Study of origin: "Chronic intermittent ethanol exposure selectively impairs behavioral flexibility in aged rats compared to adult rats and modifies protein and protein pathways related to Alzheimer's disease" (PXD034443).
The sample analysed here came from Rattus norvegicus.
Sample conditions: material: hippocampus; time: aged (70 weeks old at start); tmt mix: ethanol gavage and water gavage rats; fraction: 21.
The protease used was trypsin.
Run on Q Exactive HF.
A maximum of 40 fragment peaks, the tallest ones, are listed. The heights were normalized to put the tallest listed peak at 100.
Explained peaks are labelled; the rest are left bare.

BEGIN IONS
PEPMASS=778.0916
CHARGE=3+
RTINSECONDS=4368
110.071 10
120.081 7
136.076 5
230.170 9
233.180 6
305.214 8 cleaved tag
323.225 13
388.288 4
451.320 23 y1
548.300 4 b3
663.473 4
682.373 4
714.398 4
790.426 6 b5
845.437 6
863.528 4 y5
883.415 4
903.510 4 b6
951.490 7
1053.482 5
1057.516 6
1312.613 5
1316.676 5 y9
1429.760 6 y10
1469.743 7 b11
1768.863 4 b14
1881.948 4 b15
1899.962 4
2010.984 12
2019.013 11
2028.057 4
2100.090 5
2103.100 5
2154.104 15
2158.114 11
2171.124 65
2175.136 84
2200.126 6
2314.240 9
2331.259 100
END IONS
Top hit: (tmtpro)-GGEIEILTNTDNQGIK(tmtpro) plus a sodium ion in place of a proton (+21.982 Da), site not determined (toss-up)
Measured neutral mass: 2331.253 Da